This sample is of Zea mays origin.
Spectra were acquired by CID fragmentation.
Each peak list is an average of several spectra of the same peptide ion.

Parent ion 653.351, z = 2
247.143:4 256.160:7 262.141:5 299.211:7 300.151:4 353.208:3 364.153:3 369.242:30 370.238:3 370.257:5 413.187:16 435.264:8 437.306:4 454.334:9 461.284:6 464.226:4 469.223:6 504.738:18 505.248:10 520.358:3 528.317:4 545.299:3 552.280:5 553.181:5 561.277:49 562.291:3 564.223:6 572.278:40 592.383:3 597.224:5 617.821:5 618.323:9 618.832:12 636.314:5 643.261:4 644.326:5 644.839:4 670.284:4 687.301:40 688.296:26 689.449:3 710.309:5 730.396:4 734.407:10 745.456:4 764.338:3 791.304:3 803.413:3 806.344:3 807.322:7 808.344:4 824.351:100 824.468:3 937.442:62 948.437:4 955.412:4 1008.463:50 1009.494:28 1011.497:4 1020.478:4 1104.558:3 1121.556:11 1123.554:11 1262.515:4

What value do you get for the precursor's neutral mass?
It is 1304.687 Da, since (m/z − 1.00728) × 2 gives that value.

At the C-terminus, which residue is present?
The residue is arginine (R).

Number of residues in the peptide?
It has 11 residues.

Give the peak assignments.
262.141 = y2 +SR | 572.278 = y4 +YF | 687.301 = y5 +D | 824.351 = y6 +H | 937.442 = y7 +I | 469.223 = y7^2 | 1008.463 = y8 +A | 504.738 = y8^2 | 1121.556 = y9 +L | 561.277 = y9^2 | 617.821 = y10^2 +L | 369.242 = b4 | 734.407 = b7 +IHD | 670.284 = y5-17 | 806.344 = y6-18 | 807.322 = y6-17 | 552.280 = y9-18^2 | 644.326 = precursor-18^2 | 644.839 = precursor-17^2 | 435.264 = internal LAIH | 370.238 = b4 isotope | 505.248 = y8^2 isotope | 688.296 = y5 isotope

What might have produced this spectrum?
ALLAIHDYFSR (0.99)

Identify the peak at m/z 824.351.
The ion y6 gives the peak at m/z 824.351; it corresponds to the last 6 residues (HDYFSR), charge 1+.